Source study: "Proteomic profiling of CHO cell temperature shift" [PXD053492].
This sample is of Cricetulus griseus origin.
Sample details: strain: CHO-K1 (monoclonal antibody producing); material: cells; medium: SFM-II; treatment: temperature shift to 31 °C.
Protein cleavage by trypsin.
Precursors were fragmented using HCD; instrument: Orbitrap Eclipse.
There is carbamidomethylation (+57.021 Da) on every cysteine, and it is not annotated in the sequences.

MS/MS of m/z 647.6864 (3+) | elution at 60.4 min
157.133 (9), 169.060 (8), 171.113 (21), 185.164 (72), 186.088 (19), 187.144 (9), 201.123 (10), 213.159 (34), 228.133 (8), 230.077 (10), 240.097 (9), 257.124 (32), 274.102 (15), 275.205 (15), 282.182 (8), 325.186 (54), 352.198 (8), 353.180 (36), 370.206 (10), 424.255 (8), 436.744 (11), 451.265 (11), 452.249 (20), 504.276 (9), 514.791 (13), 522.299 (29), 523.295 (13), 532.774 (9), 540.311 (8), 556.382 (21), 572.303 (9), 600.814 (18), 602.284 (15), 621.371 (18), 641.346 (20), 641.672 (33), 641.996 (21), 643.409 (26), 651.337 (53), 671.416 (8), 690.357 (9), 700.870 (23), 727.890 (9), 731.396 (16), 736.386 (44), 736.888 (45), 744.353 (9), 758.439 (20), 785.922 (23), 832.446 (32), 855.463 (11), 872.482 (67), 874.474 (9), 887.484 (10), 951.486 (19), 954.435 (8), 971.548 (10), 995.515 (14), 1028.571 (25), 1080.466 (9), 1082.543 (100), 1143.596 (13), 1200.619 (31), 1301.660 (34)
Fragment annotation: no ion series assigned
ID: no peptide assigned
Precursor neutral mass: 1940.037 Da